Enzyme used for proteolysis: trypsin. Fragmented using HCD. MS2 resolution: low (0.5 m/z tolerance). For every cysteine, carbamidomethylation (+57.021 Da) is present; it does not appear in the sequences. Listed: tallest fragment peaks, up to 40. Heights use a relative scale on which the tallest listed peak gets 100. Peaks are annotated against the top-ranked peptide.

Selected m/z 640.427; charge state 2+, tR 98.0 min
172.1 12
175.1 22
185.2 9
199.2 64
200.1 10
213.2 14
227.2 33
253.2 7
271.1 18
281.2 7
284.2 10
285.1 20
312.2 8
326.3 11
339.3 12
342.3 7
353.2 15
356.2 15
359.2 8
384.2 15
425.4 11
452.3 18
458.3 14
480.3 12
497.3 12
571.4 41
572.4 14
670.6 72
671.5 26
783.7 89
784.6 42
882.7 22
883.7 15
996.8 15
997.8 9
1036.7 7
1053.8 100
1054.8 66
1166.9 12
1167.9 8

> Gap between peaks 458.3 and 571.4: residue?
For a gap of 113.1, the match is leucine or isoleucine (L/I), with residue mass 113.1.

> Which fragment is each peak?
175.1,y1
359.2,y3
458.3,y4
571.4,y5
670.6,y6
783.7,y7
882.7,y8
996.8,y9
1053.8,y10
1166.9,y11
227.2,b2
284.2,b3
497.3,b5
342.3,y3-NH3
1036.7,y10-NH3
480.3,b5-NH3
199.2,a2
572.4,y5 isotope
671.5,y6 isotope
784.6,y7 isotope
883.7,y8 isotope
997.8,y9 isotope
1054.8,y10 isotope
1167.9,y11 isotope

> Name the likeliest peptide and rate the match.
LLGNVLVIVLAR
Certainty: 99%